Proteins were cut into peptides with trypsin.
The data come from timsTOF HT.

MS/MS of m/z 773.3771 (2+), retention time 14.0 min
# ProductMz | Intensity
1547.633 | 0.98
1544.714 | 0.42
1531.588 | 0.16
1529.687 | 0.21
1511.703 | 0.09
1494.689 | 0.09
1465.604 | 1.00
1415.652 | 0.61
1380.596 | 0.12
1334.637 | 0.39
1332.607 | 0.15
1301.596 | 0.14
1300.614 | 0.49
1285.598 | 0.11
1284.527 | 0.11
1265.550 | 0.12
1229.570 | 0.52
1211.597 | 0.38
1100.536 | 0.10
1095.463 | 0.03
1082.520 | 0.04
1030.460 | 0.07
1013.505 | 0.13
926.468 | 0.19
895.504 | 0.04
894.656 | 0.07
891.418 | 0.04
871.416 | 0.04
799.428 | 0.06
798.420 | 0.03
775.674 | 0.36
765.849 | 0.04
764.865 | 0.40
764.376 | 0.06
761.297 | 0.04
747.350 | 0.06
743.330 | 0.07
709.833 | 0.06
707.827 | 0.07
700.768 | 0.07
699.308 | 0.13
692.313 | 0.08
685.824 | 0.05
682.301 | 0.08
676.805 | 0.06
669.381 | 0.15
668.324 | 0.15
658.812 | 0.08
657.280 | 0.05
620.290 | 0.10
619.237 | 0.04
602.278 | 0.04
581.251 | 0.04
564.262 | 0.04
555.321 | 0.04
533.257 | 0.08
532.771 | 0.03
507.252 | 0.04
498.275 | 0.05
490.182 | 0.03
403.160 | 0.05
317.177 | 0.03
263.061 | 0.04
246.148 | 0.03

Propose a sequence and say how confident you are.
AVDRLNEQSSEANL (0.99)

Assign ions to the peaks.
1229.570 (b11); 1300.614 (b12); 764.865 (prec-NH3 2+); 926.468 (b8); 669.381 (b6); 1013.505 (b9); 699.308 (b13-NH3 2+); 620.290 (y6); 1100.536 (b10); 533.257 (y5); 707.827 (b13 2+); 764.376 (prec-H2O 2+); 507.252 (b9 2+); 1082.520 (b10-H2O); 555.321 (b5); 602.278 (y6-H2O); 798.420 (b7); 317.177 (y3); 246.148 (y2)